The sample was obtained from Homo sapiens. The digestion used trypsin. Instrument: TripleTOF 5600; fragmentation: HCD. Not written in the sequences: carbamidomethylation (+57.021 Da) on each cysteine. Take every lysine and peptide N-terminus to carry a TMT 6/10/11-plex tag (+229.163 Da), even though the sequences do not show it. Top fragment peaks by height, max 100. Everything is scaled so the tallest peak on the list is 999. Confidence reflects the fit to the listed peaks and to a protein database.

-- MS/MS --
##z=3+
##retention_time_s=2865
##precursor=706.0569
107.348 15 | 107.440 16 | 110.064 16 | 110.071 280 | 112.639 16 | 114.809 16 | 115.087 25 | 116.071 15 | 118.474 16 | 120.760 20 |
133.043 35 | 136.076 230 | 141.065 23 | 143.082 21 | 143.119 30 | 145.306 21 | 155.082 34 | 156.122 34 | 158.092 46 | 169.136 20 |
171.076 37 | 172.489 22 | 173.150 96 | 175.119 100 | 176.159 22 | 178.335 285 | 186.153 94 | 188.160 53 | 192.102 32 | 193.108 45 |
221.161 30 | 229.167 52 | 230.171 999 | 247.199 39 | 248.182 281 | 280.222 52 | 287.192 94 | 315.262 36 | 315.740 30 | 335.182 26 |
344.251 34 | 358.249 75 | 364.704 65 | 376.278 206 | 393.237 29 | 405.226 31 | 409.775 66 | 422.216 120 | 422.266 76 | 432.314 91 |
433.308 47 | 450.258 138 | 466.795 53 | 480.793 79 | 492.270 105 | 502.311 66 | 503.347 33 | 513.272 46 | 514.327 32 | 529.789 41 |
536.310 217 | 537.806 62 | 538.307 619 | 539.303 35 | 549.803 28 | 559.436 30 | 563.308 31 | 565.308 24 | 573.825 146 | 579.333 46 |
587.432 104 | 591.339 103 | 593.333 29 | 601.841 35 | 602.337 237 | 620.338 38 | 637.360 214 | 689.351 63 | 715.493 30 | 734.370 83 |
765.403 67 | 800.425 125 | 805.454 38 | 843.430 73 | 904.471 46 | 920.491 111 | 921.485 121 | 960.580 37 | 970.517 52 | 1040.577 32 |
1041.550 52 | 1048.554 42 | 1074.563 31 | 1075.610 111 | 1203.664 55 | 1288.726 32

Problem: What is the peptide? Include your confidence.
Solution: KAGMNDAGLYTCK (confidence 0.99)

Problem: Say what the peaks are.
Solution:
376.278 → y1 +K
536.310 → y2 +C
637.360 → y3 +T
800.425 → y4 +Y
587.432 → b1 +K
715.493 → b3 +AG
358.249 → b3++
960.580 → b5 +MN
480.793 → b5++
1075.610 → b6 +D
538.307 → b6++
573.825 → b7++ +A
1203.664 → b8 +G
602.337 → b8++
620.338 → y3-NH3
529.789 → b6-NH3++
565.308 → b7-NH3++
593.333 → b8-H2O++
559.436 → a1
133.043 → immonium C(cam)
136.076 → immonium Y
230.171 → whole tag

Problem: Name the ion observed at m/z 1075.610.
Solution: Ion: b6. m/z: 1075.610. Corresponds to the first 6 residues (KAGMND), charge 1+.

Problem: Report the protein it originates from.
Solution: Titin (TTN, Q8WZ42), residues 9238 to 9250.

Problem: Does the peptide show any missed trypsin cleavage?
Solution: Uncut after K1; total 1.